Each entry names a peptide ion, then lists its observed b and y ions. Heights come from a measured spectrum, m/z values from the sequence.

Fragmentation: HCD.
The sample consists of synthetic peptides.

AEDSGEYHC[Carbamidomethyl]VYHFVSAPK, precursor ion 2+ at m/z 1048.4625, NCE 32
147.113 12 y1
244.166 100 y2
315.203 22 y3
402.235 39 y4
501.303 19 y5
589.210 12 b6
604.300 8 y10^2
648.372 19 y6
672.830 18 y11^2
724.780 44 b12^2
754.361 23 y12^2
785.430 17 y7
798.315 41 b13^2
847.849 23 b14^2
889.332 30 b8
890.909 27 y15^2
926.883 16 b16^2
948.494 17 y8
1047.562 11 y9
1049.363 25 b9
1148.431 15 b10
1311.495 31 b11
1344.652 23 y11
1448.554 19 b12
1595.622 14 b13
1694.690 14 b14
1852.760 11 b16

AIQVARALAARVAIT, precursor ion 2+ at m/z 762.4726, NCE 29
120.066 3 y1
185.128 15 b2
233.150 10 y2
313.187 32 b3
412.255 8 b4
412.261 8 b8^2
447.780 5 b9^2
483.293 10 b5
483.298 10 b10^2
556.849 2 y11^2
559.356 4 y5
561.349 32 b11^2
606.383 3 y12^2
610.883 6 b12^2
630.393 5 y6
639.394 8 b6
646.401 26 b13^2
670.412 5 y13^2
701.430 11 y7
702.944 100 b14^2
710.431 3 b7
814.515 10 y8
823.515 10 b8
885.552 17 y9
894.552 5 b9
965.589 6 b10

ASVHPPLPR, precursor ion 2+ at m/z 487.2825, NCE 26
159.076 1 b2
175.119 1 y1
241.658 1 y4^2
258.145 1 b3
272.172 2 y2
290.184 8 y5^2
358.714 25 y6^2
385.256 1 y3
395.204 32 b4
408.248 3 y7^2
451.764 3 y8^2
482.309 9 y4
492.257 2 b5
579.361 100 y5
702.393 1 b7
716.420 7 y6
799.446 1 b8
815.489 1 y7

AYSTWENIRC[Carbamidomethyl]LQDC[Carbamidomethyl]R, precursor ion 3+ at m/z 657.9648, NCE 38
175.119 26 y1
235.108 20 b2
322.140 3 b3
335.150 100 y2
450.177 5 y3
504.229 2 y7^2
578.235 6 y4
617.793 17 y9^2
682.314 24 y10^2
691.319 5 y5
775.354 27 y11^2
825.877 18 y12^2
869.393 54 y13^2